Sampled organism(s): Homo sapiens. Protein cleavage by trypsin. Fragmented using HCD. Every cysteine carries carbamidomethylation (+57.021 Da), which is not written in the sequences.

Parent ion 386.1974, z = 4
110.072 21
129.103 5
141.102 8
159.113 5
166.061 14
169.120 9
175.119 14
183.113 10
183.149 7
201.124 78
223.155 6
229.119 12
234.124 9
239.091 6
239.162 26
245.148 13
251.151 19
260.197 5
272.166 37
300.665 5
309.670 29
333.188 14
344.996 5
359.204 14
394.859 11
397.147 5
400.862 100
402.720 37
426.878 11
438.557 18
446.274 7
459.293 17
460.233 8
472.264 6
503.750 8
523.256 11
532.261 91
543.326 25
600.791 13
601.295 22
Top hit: N[Deamidated]LIHGSDSVESARR
Match confidence: 99%
Formula: C62H104N22O24 | Calculated mass: 1540.7594 Da | Organism: Homo sapiens | Stretches of unproven order: N1-L2, S11-R13
Ion assignments:
ion	m/z
y11+++	400.862
y10++	532.261
a2	201.124
y7++	402.720
y5++	309.670
immonium H	110.072
int. IH	251.151
y12+++	438.557
y1	175.119
y6++	359.204
y4++	245.148
y11++	600.791
b2	229.119
y10-H2O++	523.256
y9++	503.750
y8++	460.233
int. IH-CO	223.155
y4-NH3	472.264
int. HGSD	397.147
y5-H2O++	300.665